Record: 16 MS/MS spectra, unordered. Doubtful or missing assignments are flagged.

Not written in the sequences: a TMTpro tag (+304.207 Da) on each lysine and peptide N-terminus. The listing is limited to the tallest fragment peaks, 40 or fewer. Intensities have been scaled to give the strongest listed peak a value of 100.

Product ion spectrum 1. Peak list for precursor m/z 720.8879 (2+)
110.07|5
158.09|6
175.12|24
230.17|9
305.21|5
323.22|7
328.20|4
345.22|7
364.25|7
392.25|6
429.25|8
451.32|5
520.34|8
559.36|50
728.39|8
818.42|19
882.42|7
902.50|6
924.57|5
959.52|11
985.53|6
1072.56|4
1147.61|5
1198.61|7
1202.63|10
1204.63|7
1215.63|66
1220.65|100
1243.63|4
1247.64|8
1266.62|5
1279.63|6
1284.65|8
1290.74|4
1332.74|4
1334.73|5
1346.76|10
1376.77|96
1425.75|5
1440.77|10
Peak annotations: y1 +R at 175.12; y3 +GL at 345.22; y5 +IT at 559.36; y8 +VED at 902.50; b1 +S at 392.25; b5 at 882.42; y1-17 at 158.09; y3-17 at 328.20; y4-17 at 429.25; y9-64 at 985.53; b5-64 at 818.42; a1 at 364.25; precursor at 1440.77; cleaved tag at 305.21
Best hit: SM(ox)VEDITGLR
Confidence in the match: 0.99
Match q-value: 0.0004; Source protein: Desmoplakin (DSP, P15924); Precursor neutral mass: 1439.761 Da; Stretches of unproven order: V3-D5, I6-T7, G8-L9

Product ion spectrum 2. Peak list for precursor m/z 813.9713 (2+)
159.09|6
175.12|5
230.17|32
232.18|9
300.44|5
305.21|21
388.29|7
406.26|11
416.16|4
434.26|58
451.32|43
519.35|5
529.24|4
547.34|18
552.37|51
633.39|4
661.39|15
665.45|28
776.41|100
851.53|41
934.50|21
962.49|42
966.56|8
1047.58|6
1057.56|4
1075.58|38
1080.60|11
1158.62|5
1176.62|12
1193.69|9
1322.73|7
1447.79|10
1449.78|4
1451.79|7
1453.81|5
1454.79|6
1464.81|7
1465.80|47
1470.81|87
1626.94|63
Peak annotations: y1 +K at 451.32; y2 +T at 552.37; y3 +L at 665.45; y4 +W at 851.53; y5 +D at 966.56; y6 +N at 1080.60; y7 +L at 1193.69; b1 +E at 434.26; b2 +L at 547.34; b3 +N at 661.39; b4 +D at 776.41; b5 +W at 962.49; b6 +L at 1075.58; b7 +T at 1176.62; b7-18 at 1158.62; a1 at 406.26; a2 at 519.35; a3 at 633.39; a5 at 934.50; a6 at 1047.58; precursor at 1626.94; NDW internal at 416.16; LNDW internal at 529.24; imm W at 159.09; cleaved tag at 305.21
Best hit: ELNDWLTK
Confidence in the match: 0.99
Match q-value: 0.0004; Source protein: Dystrophin (DMD, P11532); Precursor neutral mass: 1625.928 Da; Stretches of unproven order: none

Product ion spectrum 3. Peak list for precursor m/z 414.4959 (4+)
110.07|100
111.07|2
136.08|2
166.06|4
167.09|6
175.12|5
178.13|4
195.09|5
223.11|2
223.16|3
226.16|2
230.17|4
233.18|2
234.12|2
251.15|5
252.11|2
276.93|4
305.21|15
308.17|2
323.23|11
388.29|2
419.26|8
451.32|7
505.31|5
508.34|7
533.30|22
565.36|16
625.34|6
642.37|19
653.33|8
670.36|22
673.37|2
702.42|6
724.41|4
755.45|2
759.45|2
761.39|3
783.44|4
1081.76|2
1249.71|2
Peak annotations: y1 +K at 451.32; y1^2 at 226.16; y2 +G at 508.34; y3 +G at 565.36; y4 +H at 702.42; y5 +G at 759.45; b1 +N at 419.26; b2 +N at 533.30; b3 +H at 670.36; b4 +L at 783.44; b3-17 at 653.33; a2 at 505.31; a3 at 642.37; a4 at 755.45; GH-28 internal at 167.09; GH internal at 195.09; HL-28 internal at 223.16; HL internal at 251.15; NH internal at 252.11; LGH internal at 308.17; imm H at 110.07; cleaved tag at 305.21
Best hit: NNHLLGHGGK
Confidence in the match: 0.99
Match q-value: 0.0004; Source protein: F-box only protein 40 (FBXO40, Q9UH90); Precursor neutral mass: 1653.954 Da; Stretches of unproven order: none

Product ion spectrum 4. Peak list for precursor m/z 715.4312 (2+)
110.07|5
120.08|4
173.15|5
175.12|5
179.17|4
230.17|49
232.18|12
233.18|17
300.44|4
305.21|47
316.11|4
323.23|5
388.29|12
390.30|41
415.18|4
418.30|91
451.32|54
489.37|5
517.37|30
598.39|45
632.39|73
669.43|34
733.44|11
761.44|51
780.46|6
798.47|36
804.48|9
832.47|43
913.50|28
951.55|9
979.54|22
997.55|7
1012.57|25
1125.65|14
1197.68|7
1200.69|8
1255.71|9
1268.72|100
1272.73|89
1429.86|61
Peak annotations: y1 +K at 451.32; y2 +F at 598.39; y3 +A at 669.43; y4 +E at 798.47; y5 +D at 913.50; y6 +V at 1012.57; b1 +L at 418.30; b2 +V at 517.37; b3 +D at 632.39; b4 +E at 761.44; b5 +A at 832.47; b6 +F at 979.54; y4-18 at 780.46; a1 at 390.30; a2 at 489.37; a4 at 733.44; a5 at 804.48; a6 at 951.55; precursor at 1429.86; DEA internal at 316.11; VDEA internal at 415.18; imm F at 120.08; cleaved tag at 305.21
Best hit: LVDEAFK
Confidence in the match: 0.99
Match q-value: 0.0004; Source protein: Myomesin-1 (MYOM1, P52179); Precursor neutral mass: 1428.848 Da; Stretches of unproven order: none

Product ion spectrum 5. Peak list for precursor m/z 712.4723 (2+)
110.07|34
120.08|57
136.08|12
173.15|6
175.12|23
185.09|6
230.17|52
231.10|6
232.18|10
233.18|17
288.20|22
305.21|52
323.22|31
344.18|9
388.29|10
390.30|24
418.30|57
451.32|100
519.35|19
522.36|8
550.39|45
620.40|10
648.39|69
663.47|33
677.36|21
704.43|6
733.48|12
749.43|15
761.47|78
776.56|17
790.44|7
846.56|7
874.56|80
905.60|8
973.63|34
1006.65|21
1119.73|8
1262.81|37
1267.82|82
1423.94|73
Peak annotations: y1 +K at 451.32; y2 +V at 550.39; y3 +L at 663.47; y4 +L at 776.56; y5 +E at 905.60; y6 +T at 1006.65; b1 +L at 418.30; b2 +T at 519.35; b3 +E at 648.39; b4 +L at 761.47; b5 +L at 874.56; b6 +V at 973.63; a1 at 390.30; a3 at 620.40; a4 at 733.48; a5 at 846.56; precursor at 1423.94; TE internal at 231.10; TEL internal at 344.18; cleaved tag at 305.21
Best hit: LTELLVK
Confidence in the match: 0.99
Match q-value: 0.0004; Source protein: Sphingosine-1-phosphate lyase 1 (SGPL1, O95470); Precursor neutral mass: 1422.930 Da; Stretches of unproven order: none

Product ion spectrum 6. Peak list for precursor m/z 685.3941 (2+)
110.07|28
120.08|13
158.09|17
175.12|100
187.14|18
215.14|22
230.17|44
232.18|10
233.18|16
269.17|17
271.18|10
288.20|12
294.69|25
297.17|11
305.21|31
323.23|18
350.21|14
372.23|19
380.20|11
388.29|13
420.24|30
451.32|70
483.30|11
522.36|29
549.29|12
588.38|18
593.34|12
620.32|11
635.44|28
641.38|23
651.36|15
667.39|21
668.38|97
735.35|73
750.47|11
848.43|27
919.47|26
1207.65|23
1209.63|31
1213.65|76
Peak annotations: y1 +K at 451.32; y2 +A at 522.36; y3 +L at 635.44; y4 +D at 750.47; b1 +D at 420.24; b2 +E at 549.29; b3 +A at 620.32; b4 +D at 735.35; b5 +L at 848.43; b6 +A at 919.47; cleaved tag at 305.21
Best hit: DEADLAK
Confidence in the match: 0.99
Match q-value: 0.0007; Precursor neutral mass: 1368.774 Da; Stretches of unproven order: none

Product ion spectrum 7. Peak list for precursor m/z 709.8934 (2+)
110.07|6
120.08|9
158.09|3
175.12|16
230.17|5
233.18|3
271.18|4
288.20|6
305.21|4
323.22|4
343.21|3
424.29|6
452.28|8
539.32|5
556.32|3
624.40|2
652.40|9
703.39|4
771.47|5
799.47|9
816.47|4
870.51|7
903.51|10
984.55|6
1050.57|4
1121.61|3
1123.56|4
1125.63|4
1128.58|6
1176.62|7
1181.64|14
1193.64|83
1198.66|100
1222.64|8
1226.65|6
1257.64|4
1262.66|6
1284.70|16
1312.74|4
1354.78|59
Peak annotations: y1 +R at 175.12; y2 +L at 288.20; b1 +F at 452.28; b2 +S at 539.32; b3 +L at 652.40; b4 +F at 799.47; b5 +A at 870.51; b7 +GG at 984.55; y1-17 at 158.09; y2-17 at 271.18; y6-64 at 556.32; y7-64 at 703.39; y8-64 at 816.47; y9-64 at 903.51; b9-18 at 1226.65; a1 at 424.29; a3 at 624.40; a4 at 771.47; imm F at 120.08; cleaved tag at 305.21
Best hit: FSLFAGGM(ox)LR
Confidence in the match: 0.99
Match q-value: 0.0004; Source protein: Transmembrane emp24 domain-containing protein 9 (TMED9, Q9BVK6); Precursor neutral mass: 1417.772 Da; Stretches of unproven order: none

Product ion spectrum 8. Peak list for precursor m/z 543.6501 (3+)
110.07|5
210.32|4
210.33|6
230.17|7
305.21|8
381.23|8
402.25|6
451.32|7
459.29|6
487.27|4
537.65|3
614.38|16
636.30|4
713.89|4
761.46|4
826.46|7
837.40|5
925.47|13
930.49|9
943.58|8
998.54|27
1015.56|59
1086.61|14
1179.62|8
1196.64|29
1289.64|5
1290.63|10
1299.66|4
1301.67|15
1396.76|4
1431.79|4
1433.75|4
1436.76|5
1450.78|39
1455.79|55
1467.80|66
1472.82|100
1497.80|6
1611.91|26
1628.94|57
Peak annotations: y1 +K at 451.32; y2 +Y at 614.38; y4 +PD at 826.46; b4^2 at 402.25; b6 +PD at 1015.56; b6-17 at 998.54; precursor-18^3 at 537.65; precursor at 1628.94; cleaved tag at 305.21
Best hit: RGERPDYK
Confidence in the match: 0.90
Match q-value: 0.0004; Source protein: Serine/arginine repetitive matrix protein 2 (SRRM2, Q9UQ35); Precursor neutral mass: 1627.928 Da; Stretches of unproven order: R1-R4, P5-D6

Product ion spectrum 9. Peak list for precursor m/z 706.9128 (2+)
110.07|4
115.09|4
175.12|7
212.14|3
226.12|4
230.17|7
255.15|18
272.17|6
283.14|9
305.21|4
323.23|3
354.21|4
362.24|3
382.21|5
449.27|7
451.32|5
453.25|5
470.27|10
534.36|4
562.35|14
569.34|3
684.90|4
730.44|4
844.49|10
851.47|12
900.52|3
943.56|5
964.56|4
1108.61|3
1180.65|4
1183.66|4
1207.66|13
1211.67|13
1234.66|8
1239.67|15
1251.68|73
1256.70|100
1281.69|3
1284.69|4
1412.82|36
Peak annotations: y1 +R at 175.12; y2 +P at 272.17; y4 +PT at 470.27; y5 +V at 569.34; y8 +PAN at 851.47; y9 +L at 964.56; b1 +G at 362.24; b2 +S at 449.27; b3 +L at 562.35; b5 +PA at 730.44; b6 +N at 844.49; b7 +V at 943.56; y2-17 at 255.15; y4-17 at 453.25; a3 at 534.36; precursor at 1412.82; PAN internal at 283.14; PANV internal at 382.21; cleaved tag at 305.21
Best hit: GSLPANVPTPR
Confidence in the match: 0.99
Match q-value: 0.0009; Source protein: Cleavage stimulation factor subunit 2 (CSTF2, P33240); Precursor neutral mass: 1411.811 Da; Stretches of unproven order: P4-A5, P8-T9

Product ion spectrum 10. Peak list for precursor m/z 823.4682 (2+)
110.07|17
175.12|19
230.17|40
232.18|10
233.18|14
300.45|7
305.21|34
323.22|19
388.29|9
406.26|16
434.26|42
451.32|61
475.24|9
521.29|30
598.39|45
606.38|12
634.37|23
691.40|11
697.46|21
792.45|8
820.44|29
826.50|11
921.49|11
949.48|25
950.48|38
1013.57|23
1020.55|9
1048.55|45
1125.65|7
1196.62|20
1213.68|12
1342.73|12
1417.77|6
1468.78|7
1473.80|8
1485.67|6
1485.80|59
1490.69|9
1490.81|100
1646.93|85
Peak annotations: y1 +K at 451.32; y2 +F at 598.39; y3 +V at 697.46; y4 +E at 826.50; y7 +LGE at 1125.65; b1 +E at 434.26; b2 +S at 521.29; b3 +L at 634.37; b4 +G at 691.40; b5 +E at 820.44; b6 +E at 949.48; b7 +V at 1048.55; a1 at 406.26; a3 at 606.38; a5 at 792.45; a6 at 921.49; a7 at 1020.55; cleaved tag at 305.21
Best hit: ESLGEEVFK
Confidence in the match: 0.99
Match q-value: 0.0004; Source protein: Guanylate cyclase soluble subunit alpha-1 (GUCY1A1, Q02108); Precursor neutral mass: 1644.922 Da; Stretches of unproven order: none

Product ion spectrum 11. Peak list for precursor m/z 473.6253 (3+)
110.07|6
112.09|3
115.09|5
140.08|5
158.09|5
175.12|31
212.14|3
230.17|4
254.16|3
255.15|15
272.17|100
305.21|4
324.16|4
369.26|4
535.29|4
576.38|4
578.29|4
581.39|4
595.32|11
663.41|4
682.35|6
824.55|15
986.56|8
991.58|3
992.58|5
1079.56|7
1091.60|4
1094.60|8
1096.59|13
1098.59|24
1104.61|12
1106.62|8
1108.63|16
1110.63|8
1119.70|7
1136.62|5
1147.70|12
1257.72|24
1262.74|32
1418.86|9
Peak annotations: y1 +R at 175.12; y2 +P at 272.17; y5 +PPE at 595.32; y6 +S at 682.35; b1^2 +K at 369.26; b2 +S at 824.55; b5 +PPE at 1147.70; y1-17 at 158.09; y2-18 at 254.16; y2-17 at 255.15; y5-17 at 578.29; a5 at 1119.70; precursor at 1418.86; PPE internal at 324.16; imm R-17 at 112.09; cleaved tag at 305.21
Best hit: KSPPEPR
Confidence in the match: 0.95
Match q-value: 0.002; Precursor neutral mass: 1417.854 Da; Stretches of unproven order: P3-E5

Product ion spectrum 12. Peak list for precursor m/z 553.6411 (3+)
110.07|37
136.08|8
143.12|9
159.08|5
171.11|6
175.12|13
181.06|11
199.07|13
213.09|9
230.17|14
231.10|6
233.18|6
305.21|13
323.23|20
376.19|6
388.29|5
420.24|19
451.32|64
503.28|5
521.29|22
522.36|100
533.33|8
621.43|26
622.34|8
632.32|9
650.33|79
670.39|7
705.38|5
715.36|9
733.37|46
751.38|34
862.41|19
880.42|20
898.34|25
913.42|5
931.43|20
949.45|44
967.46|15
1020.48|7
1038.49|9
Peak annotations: y1 +K at 451.32; y2 +A at 522.36; y3 +V at 621.43; b1 +D at 420.24; b2 +T at 521.29; b3 +E at 650.33; b4 +T at 751.38; b5 +E at 880.42; b6 +S at 967.46; b7 +A at 1038.49; b2-18 at 503.28; b3-18 at 632.32; b4-18 at 733.37; b5-18 at 862.41; b6-18 at 949.45; b7-18 at 1020.48; a3 at 622.34; AV-28 internal at 143.12; SA internal at 159.08; AV internal at 171.11; TE-18 internal at 213.09; TE internal at 231.10; cleaved tag at 305.21
Best hit: DTETESAVAK
Confidence in the match: 0.99
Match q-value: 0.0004; Source protein: Titin (TTN, Q8WZ42); Precursor neutral mass: 1657.901 Da; Stretches of unproven order: none

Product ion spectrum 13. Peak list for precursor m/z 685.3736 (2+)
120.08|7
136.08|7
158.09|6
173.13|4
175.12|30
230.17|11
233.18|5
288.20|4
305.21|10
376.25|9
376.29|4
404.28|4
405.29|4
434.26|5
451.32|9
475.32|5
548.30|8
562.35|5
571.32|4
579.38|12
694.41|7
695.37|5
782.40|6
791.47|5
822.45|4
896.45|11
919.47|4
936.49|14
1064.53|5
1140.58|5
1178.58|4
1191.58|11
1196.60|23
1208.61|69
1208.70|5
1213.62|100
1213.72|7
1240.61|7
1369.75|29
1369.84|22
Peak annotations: y1 +R at 175.12; y2 +L at 288.20; y7 at 822.45; y8 +N at 936.49; b1 +E at 434.26; b2 +N at 548.30; b3 +F at 695.37; b4 +S at 782.40; b5 +N at 896.45; y1-17 at 158.09; y5-17 at 571.32; y8-17 at 919.47; b7-18 at 1064.53; precursor at 1369.75; imm F at 120.08; cleaved tag at 305.21
Best hit: ENFSNVSLR
Confidence in the match: 0.99
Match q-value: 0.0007; Source protein: Supervillin (SVIL, O95425); Precursor neutral mass: 1368.733 Da; Stretches of unproven order: V6-S7

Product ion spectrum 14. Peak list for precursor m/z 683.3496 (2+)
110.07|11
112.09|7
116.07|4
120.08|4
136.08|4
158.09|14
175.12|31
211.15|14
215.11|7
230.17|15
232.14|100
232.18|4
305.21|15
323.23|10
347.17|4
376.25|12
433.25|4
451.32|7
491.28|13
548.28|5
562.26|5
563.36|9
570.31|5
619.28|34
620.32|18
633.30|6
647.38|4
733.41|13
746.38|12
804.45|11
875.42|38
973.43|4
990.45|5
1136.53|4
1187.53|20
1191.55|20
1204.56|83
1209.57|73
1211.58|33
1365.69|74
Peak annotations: y1 +R at 175.12; y2 +G at 232.14; y3 +D at 347.17; y5 +SQ at 562.26; y6 +A at 633.30; y7 +L at 746.38; y8 +E at 875.42; y9 +D at 990.45; b1 +A at 376.25; b2 +D at 491.28; b3 +E at 620.32; b4 +L at 733.41; b5 +A at 804.45; y1-17 at 158.09; y2-17 at 215.11; y9-17 at 973.43; precursor at 1365.69; imm R-17 at 112.09; cleaved tag at 305.21
Best hit: ADELASQDGR
Confidence in the match: 0.99
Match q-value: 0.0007; Source protein: Serine/threonine-protein phosphatase 2A 56 kDa regulatory subunit gamma isoform (PPP2R5C, Q13362); Precursor neutral mass: 1364.685 Da; Stretches of unproven order: S6-Q7

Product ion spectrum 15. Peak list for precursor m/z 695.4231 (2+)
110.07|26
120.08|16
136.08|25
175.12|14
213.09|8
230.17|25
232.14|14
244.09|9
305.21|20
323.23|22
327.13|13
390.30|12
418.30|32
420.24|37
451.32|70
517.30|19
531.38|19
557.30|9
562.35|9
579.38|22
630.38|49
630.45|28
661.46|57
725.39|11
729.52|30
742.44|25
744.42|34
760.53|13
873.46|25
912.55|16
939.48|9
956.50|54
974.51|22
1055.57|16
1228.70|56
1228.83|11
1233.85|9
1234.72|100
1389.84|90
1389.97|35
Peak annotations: y1 +R at 175.12; y2 +G at 232.14; precursor at 1389.84; cleaved tag at 305.21
Best hit: ATLLNVLEGR
Confidence in the match: 0.60
Precursor neutral mass: 1388.832 Da

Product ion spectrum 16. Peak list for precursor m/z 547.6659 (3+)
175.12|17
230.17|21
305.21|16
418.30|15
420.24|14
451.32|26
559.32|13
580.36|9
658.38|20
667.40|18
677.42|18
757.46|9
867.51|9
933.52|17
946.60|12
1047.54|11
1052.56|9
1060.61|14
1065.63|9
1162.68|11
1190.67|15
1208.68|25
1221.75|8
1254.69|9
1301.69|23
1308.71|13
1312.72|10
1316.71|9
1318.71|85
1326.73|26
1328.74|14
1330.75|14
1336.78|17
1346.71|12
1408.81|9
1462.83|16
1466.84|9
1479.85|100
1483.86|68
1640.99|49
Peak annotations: y1 +K at 451.32; y2 +E at 580.36; y3 +S at 667.40; y5 +SL at 867.51; y8 +RVV at 1221.75; b1 +D at 420.24; b8 at 1190.67; b2-17 at 559.32; b3-17 at 658.38; b4-17 at 757.46; a8 at 1162.68; precursor at 1640.99; cleaved tag at 305.21
Best hit: DRVVSLSEK
Confidence in the match: 0.99
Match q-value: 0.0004; Source protein: Calsequestrin-2 (CASQ2, O14958); Precursor neutral mass: 1639.976 Da; Stretches of unproven order: R2-V4, S5-L6

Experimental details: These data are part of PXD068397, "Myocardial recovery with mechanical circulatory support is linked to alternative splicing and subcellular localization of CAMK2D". Species sampled: Homo sapiens. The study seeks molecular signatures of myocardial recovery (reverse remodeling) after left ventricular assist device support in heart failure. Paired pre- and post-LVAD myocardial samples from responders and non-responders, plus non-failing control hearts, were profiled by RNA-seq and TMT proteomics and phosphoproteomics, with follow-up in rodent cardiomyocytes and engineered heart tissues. Digested with trypsin. Mass spectrometer: Q Exactive HF-X. Fragment peaks have been charge-reduced to 1+ wherever their charge could be determined.